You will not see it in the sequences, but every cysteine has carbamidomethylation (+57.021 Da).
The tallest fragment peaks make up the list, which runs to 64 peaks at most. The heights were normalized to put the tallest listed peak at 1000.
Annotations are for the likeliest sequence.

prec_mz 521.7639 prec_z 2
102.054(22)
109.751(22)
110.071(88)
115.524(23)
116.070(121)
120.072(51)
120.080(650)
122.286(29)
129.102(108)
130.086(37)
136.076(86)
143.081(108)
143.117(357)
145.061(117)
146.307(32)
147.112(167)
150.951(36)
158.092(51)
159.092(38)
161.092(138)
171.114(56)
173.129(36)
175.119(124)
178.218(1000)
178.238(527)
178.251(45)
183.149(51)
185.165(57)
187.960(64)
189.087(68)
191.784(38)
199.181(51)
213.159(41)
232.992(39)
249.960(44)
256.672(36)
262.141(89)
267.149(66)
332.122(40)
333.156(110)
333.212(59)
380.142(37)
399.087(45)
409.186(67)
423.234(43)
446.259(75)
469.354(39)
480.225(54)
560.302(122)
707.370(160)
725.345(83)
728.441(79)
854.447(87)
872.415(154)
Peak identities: 147.11: y1 +K; 262.14: y2 +D; 446.26: y4 +AI; 560.30: y5 +N; 707.37: y6 +F; 854.45: y7 +F; 189.09: b2 +ST; 129.10: y1-H2O; 130.09: y1-NH3; 161.09: a2; 333.16: internal FNA; 409.19: internal FFN; 480.23: internal FFNA; 120.08: F immonium
Call: STFFNAIDK
Assignment confidence: firm, 99%
Formula: C48H71N11O15 | Share of listed intensity explained: 32% | Termini: one end was not made by the enzyme

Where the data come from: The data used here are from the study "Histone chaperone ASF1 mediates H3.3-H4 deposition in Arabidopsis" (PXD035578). This sample is of Arabidopsis thaliana origin. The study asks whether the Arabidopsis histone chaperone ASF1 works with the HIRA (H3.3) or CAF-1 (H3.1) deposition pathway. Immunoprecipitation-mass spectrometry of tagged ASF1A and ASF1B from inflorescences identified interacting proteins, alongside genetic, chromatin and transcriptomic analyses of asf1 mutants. Digestion enzyme: trypsin. For these spectra the fragmentation method was HCD.